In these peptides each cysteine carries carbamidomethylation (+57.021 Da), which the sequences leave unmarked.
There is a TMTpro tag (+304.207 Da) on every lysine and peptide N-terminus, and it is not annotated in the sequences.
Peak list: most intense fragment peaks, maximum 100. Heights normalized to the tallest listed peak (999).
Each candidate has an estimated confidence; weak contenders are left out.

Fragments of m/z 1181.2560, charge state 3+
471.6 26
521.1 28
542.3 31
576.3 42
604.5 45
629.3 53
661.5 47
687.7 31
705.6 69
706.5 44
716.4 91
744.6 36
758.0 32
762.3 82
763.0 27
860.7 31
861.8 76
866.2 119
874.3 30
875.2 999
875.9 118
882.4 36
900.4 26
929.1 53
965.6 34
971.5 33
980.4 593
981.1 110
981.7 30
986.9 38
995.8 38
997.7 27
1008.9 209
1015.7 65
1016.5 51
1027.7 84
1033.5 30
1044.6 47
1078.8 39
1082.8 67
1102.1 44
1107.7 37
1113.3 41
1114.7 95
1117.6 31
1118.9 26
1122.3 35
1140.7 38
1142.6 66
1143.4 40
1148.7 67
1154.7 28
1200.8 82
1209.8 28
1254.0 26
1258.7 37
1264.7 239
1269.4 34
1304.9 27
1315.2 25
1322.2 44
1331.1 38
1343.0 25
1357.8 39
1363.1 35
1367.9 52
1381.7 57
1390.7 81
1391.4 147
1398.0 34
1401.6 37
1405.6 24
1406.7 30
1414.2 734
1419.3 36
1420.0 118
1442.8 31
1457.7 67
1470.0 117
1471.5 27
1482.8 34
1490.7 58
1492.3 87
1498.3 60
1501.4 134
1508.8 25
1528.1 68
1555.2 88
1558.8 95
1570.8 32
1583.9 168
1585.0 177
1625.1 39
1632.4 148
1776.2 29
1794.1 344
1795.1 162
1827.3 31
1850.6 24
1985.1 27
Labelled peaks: 542.3 y4; 629.3 y5; 716.4 y6; 900.4 y8; 1015.7 y9; 1583.9 y15; 1794.1 y17; 1200.8 y20^2+; 1390.7 y24^2+; 1419.3 y25^2+; 1470.0 y26^2+; 1555.2 y28^2+; 604.5 b3; 705.6 b4; 1027.7 b8; 1142.6 b9; 875.2 b12^2+; 980.4 b14^2+; 1008.9 b15^2+; 1414.2 b23^2+; 744.6 b5-18; 866.2 b12-18^2+; 1114.7 b17^2+ or a9; 1585.0 y15 M+1; 1795.1 y17 M+1
Putative peptide: EGITGPPADSSKPIGPDDAIDALSSDFTC 0.99
Molecular formula: C140[13C]14H243N33[15N]4O55S; Matched intensity: 55%; Bonds covered: 14 of 28; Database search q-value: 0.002; From protein: Calpastatin (CAST, P20810); Position in protein: 213-241; Observed mass: 3540.746 Da; Order taken from the database: G2-I3, P6-A8, S10-K12, P13-I14, P16-I20, A22-L23, D26-C29

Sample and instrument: This sample is of Homo sapiens origin. Experimental condition: strain: HEK293T; material: cell lysate, soluble fraction after heating; treatment: thermal gradient 42-62 °C (PISA). Proteins were digested with trypsin. The measurements used Orbitrap Eclipse as the mass spectrometer and CID for fragmentation. MS2 resolution: low (0.5 m/z tolerance).